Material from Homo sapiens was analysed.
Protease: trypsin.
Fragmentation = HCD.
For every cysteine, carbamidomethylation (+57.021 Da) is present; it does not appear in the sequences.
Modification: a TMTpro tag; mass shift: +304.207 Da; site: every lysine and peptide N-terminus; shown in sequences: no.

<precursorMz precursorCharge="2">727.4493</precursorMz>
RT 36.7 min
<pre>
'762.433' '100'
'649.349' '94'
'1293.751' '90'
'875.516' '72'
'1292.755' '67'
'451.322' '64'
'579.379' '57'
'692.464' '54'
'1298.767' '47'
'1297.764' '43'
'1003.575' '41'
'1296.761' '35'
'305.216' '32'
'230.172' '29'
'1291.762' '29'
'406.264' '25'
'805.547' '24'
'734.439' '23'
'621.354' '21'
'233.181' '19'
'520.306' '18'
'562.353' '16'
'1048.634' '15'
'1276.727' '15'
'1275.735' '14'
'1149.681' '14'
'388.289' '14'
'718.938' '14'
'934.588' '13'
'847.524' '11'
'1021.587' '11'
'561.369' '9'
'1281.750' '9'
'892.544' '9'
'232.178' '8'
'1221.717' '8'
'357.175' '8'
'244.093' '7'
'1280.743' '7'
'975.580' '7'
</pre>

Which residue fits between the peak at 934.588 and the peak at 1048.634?
It works out to 114.046, which fits asparagine (N) (residue mass 114.043).

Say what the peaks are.
451.322,y1
579.379,y2
692.464,y3
805.547,y4
934.588,y5
1048.634,y6
406.264,b1
520.306,b2
649.349,b3
762.433,b4
875.516,b5
1003.575,b6
561.369,y2-H2O
562.353,y2-NH3
621.354,a3
734.439,a4
847.524,a5
975.580,a6
718.938,precursor-NH3++
244.093,int NE
357.175,int NEL
305.216,cleaved tag

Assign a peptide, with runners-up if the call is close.
TNELLQK
Certainty: secure

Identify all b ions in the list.
b1, b2, b3, b4, b5 and b6.

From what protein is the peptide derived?
Uracil-DNA glycosylase (UNG, P13051), residues 296 to 302.

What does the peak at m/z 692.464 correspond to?
m/z 692.464, ion y3, the last 3 residues (LQK), charge 1+.